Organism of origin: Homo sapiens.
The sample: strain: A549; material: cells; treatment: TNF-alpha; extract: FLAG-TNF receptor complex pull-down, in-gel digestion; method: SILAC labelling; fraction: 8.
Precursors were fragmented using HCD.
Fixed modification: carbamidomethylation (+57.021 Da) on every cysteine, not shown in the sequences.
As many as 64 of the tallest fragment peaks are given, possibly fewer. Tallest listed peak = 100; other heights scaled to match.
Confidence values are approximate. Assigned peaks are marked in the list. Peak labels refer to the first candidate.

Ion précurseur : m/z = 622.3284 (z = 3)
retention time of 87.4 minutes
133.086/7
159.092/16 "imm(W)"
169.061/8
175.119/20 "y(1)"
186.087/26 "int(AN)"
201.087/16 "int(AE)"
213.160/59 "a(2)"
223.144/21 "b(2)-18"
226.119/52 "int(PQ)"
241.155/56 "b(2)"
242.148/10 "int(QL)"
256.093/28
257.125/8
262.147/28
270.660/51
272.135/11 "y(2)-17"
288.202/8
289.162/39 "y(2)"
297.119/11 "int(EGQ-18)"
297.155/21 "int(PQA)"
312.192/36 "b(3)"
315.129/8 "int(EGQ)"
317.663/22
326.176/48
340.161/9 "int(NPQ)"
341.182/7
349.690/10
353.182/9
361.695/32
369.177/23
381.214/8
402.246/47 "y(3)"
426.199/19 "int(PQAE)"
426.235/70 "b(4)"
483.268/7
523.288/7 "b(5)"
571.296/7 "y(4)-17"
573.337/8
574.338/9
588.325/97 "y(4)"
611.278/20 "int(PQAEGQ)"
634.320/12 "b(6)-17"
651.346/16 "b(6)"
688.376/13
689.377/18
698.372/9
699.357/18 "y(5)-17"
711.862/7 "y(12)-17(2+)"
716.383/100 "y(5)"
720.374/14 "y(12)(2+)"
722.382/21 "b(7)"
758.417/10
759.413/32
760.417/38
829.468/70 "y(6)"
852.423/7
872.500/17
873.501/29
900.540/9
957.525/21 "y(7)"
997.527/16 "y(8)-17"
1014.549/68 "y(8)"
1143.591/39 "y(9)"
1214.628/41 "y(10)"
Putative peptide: [Acetyl]-VVANPQAEGQLQWLNR - 0.99
Modified residues: acetylation on the N-terminus
Elemental formula: C82H129N25O25
Calculated mass: 1863.9591 Da
Precursor mass error: +2.3 ppm
Intensity explained: 69%
Bond coverage: 14 of 15
Protein: Tumor necrosis factor (TNF, P01375)
Position in protein: 92-107
Taxon: Homo sapiens
Precursor neutral mass: 1863.963 Da
Residues the ladder does not order: V1-V2